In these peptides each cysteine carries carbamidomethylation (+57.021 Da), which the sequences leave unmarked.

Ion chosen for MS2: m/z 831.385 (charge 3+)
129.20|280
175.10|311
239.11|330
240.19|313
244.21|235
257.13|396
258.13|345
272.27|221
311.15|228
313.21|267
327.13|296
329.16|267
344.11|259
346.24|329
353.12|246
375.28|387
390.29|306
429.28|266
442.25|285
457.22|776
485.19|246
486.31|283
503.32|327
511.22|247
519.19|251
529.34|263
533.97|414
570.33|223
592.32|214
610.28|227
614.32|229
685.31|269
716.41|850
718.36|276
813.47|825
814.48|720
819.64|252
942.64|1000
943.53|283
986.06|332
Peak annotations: 175.10 (y(1) +R) | 272.27 (y(2) +P) | 533.97 (y(9)++) | 942.64 (y(18)++) | 986.06 (y(19)++ +S) | 257.13 (b(2) +QQ) | 129.20 (b(2)++) | 239.11 (b(2)-H2O) | 592.32 (b(5)-NH3)
Putative IDs:
- QQQHSPESSSGSADVHSVSERPR 0.90
Mods: none | Formula: C99H158N36O40 | Monoisotopic mass: 2491.1436 Da | Cleavages seen: 6 of 22 | From protein: Probable E3 ubiquitin-protein ligase HERC1 (HERC1, Q15751) | Neutral mass: 2491.133 Da | Order not fixed by the main ion series: Q3-H4, P6-D14, V15-R21

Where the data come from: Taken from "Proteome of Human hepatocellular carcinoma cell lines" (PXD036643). The sample derives from Homo sapiens. Sample conditions: run type: fraction series; strain: HCCLM3; material: cultured cells; health: hepatocellular carcinoma; medium: DMEM with 10% fetal bovine serum; extract: whole-cell lysate tryptic peptides, high-pH reversed-phase fractionated; fraction: 1. Protein cleavage by trypsin. MS/MS on Q Exactive HF, fragmentation by HCD. Fragment m/z values are accurate only to about 0.5.